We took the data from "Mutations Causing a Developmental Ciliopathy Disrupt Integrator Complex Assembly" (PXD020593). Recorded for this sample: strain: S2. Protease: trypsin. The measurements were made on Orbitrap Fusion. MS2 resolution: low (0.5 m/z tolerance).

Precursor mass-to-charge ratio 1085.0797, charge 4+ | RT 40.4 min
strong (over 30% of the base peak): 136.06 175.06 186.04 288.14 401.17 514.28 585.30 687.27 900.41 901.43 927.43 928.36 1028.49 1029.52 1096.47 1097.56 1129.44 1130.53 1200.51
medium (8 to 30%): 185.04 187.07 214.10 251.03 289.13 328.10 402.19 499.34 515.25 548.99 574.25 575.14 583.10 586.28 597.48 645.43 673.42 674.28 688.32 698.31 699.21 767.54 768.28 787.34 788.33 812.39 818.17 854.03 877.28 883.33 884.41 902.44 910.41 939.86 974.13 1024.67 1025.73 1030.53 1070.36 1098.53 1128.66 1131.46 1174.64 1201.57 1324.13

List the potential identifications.
NVPILHLIPVPFPSVWHTPDDNASVIDYATTDNLALIIR, high

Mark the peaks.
{"y10": 1129.44, "b8": 900.41, "y8": 927.43, "immonium Y": 136.06, "y2": 288.14, "y3": 401.17, "y9": 1028.49, "y5": 585.30, "y4": 514.28, "y8 iso1": 928.36, "y9 iso1": 1029.52, "b8 iso1": 901.43, "a2": 186.04, "y11": 1200.51, "y1": 175.06, "b2": 214.10, "b11^2": 597.48, "b7": 787.34, "y7": 812.39, "b24^3 or b8-17": 883.33, "b18^2": 1024.67, "y4 iso1": 515.25, "y5 iso1": 586.28, "y11 iso1": 1201.57, "y3 iso1": 402.19, "b23^3": 854.03, "b10^2": 548.99, "y6": 698.31, "b9^2": 499.34, "b6": 674.28, "b7 iso1": 788.33, "b29^3": 1070.36, "b17^2": 974.13, "b24^2": 1324.13, "y8-17": 910.41}